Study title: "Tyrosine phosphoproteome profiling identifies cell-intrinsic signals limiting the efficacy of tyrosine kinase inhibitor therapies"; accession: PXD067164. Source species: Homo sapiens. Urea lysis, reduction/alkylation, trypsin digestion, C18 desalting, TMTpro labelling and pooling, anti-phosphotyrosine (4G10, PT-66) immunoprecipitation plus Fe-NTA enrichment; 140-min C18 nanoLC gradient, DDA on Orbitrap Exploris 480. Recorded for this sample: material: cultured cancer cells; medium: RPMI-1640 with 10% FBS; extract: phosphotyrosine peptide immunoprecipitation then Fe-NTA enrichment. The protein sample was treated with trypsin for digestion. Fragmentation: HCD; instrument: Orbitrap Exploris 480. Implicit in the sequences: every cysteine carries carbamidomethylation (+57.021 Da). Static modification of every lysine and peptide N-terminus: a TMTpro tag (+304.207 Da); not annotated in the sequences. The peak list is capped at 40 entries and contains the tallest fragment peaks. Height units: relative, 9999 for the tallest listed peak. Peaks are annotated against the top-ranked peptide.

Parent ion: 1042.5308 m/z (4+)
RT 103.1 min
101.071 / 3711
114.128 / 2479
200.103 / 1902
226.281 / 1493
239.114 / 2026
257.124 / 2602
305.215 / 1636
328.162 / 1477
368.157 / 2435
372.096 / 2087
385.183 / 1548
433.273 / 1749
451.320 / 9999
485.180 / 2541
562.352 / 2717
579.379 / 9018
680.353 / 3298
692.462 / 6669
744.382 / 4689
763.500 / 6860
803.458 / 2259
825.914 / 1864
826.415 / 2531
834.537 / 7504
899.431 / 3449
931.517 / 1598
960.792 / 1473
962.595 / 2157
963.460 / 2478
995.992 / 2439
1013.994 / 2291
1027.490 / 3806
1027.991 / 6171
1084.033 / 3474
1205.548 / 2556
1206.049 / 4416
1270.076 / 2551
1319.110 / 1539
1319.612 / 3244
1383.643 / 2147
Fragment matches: imm(Q) (101.071), internal AQ (200.103), internal QQ (257.124), intact tag (305.215), internal AQQ (328.162), internal Y(+79.97)Q (372.096), internal QQQ (385.183), b1 (433.273), y1 (451.320), internal QLY(+79.97) (485.180), y2-NH3 (562.352), y2 (579.379), b8 2+ (680.353), y3 (692.462), b9 2+ (744.382), y4 (763.500), b4 (803.458), b10 2+ (825.914), b10 2+ M+1 (826.415), y5 (834.537), b11 2+ (899.431), b5 (931.517), y6 (962.595), b12 2+ (963.460), b13 2+ (1027.490), b13 2+ M+1 (1027.991), b14 2+ (1084.033), b15 2+ (1205.548), b15 2+ M+1 (1206.049), b17 2+ (1319.110), b17 2+ M+1 (1319.612)
Suggested sequence: QLQEQHYQQYM(+15.99)QQLY(+79.97)QVQLAQQQAALQK - 0.99
Modified residues: oxidation on M11 and phosphorylation on Y15; Molecular formula: C168[13C]14H287N46[15N]4O57PS; Theoretical neutral mass: 4166.0906 Da; Precursor error: +0.8 ppm; Explained intensity: 85%; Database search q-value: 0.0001; Taxon: Homo sapiens; Neutral mass: 4166.094 Da; Order taken from the database: L2-E4, H6-Q8, Q16-V17, Q18-Q22